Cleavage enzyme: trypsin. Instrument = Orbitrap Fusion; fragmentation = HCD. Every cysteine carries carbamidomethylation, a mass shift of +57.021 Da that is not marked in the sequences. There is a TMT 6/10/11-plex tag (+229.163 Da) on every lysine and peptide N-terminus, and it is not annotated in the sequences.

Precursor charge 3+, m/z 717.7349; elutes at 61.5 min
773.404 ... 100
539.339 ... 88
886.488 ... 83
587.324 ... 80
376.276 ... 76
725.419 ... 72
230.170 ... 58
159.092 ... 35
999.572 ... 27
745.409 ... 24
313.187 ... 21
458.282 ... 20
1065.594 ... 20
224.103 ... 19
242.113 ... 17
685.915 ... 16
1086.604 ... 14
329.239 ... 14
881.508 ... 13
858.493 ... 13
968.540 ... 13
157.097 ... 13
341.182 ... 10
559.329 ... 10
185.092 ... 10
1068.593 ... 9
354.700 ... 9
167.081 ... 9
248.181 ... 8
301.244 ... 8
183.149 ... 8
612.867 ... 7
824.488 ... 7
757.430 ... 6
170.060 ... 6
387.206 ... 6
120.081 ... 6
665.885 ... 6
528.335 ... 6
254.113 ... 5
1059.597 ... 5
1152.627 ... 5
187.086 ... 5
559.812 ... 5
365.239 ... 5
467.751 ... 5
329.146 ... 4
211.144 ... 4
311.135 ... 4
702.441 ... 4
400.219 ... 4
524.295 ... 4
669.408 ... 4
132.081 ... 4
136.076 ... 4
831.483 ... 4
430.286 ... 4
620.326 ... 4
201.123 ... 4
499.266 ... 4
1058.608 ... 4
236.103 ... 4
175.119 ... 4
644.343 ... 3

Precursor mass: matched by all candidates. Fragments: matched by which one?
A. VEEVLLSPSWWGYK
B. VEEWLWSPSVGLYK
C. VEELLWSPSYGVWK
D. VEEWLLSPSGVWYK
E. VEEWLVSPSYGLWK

VEEWLLSPSGVWYK (D).

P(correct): 99%
Explained peaks: Y immonium at 136.08, GV internal at 157.10, W immonium at 159.09, SP-18 internal at 167.08, SP internal at 185.09, LS internal at 201.12, PSG-18 internal at 224.10, tag ion at 230.17, PSG internal at 242.11, a1 at 301.24, SPSG internal at 329.15, b1 at 329.24, PSGV internal at 341.18, y3-17(2+) at 354.70, y1 at 376.28, a2 at 430.29, b2 at 458.28, y7-18(2+) at 524.30, y2 at 539.34, a3 at 559.33, b3 at 587.32, y3 at 725.42, a4 at 745.41, b4 at 773.40, y4 at 824.49, a5 at 858.49, y5 at 881.51, b5 at 886.49, y6 at 968.54, b6 at 999.57, a7 at 1058.61, y7 at 1065.59, b7-18 at 1068.59, b7 at 1086.60, y8 at 1152.63